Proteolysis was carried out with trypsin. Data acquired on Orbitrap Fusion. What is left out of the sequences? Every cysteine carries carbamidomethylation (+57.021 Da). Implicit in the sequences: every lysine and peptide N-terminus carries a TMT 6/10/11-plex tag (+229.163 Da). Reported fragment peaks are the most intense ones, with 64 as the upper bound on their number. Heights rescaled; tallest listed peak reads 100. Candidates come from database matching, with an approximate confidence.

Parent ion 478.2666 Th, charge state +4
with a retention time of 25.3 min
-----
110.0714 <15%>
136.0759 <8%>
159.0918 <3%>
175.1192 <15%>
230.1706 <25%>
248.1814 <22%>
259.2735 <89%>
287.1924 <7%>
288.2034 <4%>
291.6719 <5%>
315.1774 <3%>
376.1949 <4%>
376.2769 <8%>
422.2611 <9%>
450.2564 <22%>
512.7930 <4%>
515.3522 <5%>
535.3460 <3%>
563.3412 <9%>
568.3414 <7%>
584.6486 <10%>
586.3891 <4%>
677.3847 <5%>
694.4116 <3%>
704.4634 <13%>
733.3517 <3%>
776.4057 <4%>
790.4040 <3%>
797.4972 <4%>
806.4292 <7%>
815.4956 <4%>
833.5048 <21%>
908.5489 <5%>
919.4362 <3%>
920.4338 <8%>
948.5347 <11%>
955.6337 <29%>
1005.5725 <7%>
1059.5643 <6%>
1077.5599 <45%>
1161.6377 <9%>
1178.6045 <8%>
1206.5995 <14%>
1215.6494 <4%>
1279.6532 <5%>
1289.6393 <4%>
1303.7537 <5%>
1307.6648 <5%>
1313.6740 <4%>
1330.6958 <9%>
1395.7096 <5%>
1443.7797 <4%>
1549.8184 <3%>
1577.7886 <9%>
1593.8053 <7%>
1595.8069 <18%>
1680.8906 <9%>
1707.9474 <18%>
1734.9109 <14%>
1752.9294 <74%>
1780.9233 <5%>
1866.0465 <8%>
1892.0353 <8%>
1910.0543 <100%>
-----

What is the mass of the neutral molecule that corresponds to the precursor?
1909.037 Da, found by subtracting 1.00728 from the m/z and multiplying the difference by 4.

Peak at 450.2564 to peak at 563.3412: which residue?
The spacing of 113.0848 matches leucine or isoleucine (L/I), whose residue mass is 113.0841.

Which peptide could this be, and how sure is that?
GYLNREDETAKR
Match confidence: secure
Could also be: none

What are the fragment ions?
{"175.1192": "y1 +R", "704.4634": "y4 +TAK", "833.5048": "y5 +E", "948.5347": "y6 +D", "287.1924": "b1 +G", "450.2564": "b2 +Y", "563.3412": "b3 +L", "677.3847": "b4 +N", "1077.5599": "b7 +RED", "1206.5995": "b8 +E", "515.3522": "y2-NH3", "586.3891": "y3-NH3", "815.4956": "y5-H2O", "1059.5643": "y7-H2O", "1330.6958": "y9-NH3", "1443.7797": "y10-NH3", "1289.6393": "b9-H2O", "422.2611": "a2", "535.3460": "a3", "1178.6045": "a8", "1910.0543": "precursor", "136.0759": "imm(Y)", "230.1706": "tag ion"}

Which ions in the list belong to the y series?
y1, y4, y5 and y6.